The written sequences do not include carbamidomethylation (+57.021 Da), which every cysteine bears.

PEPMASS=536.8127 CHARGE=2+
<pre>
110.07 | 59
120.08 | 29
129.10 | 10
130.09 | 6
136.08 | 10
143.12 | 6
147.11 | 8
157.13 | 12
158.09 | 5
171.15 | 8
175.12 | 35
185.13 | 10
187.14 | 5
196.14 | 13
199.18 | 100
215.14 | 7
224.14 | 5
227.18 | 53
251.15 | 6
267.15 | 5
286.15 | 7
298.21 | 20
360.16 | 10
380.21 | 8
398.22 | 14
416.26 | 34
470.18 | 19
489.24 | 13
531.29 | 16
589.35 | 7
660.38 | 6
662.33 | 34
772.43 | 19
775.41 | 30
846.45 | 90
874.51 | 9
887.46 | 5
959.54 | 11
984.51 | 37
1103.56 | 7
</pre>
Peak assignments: y1 175.12; y3 416.26; y4 531.29; y5 662.33; y6 775.41; y7 846.45; y8 959.54; b2 227.18; b3 298.21; y1-NH3 158.09; y2-NH3 286.15; a2 199.18; internal LA-CO 157.13; internal LA 185.13; internal LMD 360.16
Putative peptide: LLALMDLQR 99%
Mods: none | Chemical formula: C47H85N13O13S | Calculated mass: 1071.6111 Da | Error: -0.2 ppm | Share of listed intensity explained: 59% | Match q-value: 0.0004 | Order taken from the database: L7-Q8

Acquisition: The study covers Spodoptera frugiperda and Trichoplusia ni. The protease here was trypsin. The software merged each recognised isotope cluster into one peak at charge 1.